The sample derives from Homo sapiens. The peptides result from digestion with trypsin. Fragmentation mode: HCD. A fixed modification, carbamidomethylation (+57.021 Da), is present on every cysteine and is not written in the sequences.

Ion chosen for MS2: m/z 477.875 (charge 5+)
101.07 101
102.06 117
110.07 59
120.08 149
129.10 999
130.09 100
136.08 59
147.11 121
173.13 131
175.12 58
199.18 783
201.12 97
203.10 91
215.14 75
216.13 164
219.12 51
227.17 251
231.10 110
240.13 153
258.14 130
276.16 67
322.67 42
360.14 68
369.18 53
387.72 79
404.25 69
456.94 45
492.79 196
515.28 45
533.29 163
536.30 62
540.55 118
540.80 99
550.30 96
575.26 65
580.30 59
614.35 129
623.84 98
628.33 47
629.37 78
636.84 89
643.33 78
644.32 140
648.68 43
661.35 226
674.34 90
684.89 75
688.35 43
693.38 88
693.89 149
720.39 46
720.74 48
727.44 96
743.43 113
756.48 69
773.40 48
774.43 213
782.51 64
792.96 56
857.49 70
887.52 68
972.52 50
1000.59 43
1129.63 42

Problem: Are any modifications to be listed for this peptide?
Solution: No modification to report.

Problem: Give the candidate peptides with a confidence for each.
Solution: LISKTEEVVEKELLLQEKEK, near certain, 99%

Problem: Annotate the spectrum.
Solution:
129.10: y1-18
199.18: a2
227.17: b2
661.35: y5
774.43: y6
216.13: internal-SK
533.29: y4
693.89: y11^2
644.32: y5-17
173.13: internal-IS-28
258.14: y2-18
147.11: y1
102.06: immonium E
743.43: y12^2
231.10: internal-TE
101.07: immonium Q
130.09: y1-17
201.12: internal-IS
203.10: internal-TE-28
693.38: b12^2
387.72: y6^2
643.33: y5-18
629.37: y10^2
684.89: y11-18^2
857.49: y14^2
404.25: y3
887.52: y7
360.14: internal-TEE
276.16: y2
792.96: y13^2
972.52: y16^2
720.39: y18^3
515.28: y4-18
648.68: y16^3
1000.59: y8
1129.63: y9
322.67: y5-17^2

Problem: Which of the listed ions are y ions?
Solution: y1, y2, y3, y4, y5, y6, y7, y8, y9, y10, y11, y12, y13, y14, y16 and y18.